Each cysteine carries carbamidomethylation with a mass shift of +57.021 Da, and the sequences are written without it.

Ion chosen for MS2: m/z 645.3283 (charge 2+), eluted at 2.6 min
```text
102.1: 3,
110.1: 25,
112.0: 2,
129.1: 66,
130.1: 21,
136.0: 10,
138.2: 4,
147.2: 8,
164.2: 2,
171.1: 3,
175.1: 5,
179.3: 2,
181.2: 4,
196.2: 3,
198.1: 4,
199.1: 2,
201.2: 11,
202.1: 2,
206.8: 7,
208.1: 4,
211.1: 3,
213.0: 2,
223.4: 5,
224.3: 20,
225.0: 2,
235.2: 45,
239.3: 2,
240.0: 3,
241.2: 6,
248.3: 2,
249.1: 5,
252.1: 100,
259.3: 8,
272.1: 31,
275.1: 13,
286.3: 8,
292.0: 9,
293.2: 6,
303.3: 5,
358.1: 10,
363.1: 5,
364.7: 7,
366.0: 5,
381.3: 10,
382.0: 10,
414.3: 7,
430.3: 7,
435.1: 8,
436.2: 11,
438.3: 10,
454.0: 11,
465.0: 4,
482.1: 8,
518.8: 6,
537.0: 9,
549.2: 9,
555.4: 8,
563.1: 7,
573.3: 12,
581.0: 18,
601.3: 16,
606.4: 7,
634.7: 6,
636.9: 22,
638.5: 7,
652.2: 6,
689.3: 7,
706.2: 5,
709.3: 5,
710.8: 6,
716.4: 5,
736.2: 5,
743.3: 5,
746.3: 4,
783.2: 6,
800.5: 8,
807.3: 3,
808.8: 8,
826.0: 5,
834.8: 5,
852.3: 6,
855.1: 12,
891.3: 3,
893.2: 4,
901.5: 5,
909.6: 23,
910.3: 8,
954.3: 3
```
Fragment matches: 147.2 y1 +K, 275.1 y2 +K, 438.3 y3 +Y, 638.5 y5 +AE, 709.3 y6 +A, 909.6 y8 +TV, 252.1 b2 +NH, 381.3 b3 +E, 482.1 b4 +T, 581.0 b5 +V, 652.2 b6 +A, 852.3 b8 +AE, 129.1 y1-H2O, 549.2 y4-H2O, 235.2 b2-NH3, 363.1 b3-H2O, 465.0 b4-NH3, 110.1 imm. H, 136.0 imm. Y
Ranking:
1. NHETVAAEYKK [very high]
Calculated monoisotopic mass: 1288.6412 Da
Error: +0.7 ppm
Intensity explained: 45%
Bonds covered: 8 of 10
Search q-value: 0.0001
Neutral mass: 1288.642 Da

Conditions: The digestion used trypsin. The instrument used was Orbitrap Fusion Lumos. Fragment m/z values are accurate only to about 0.5.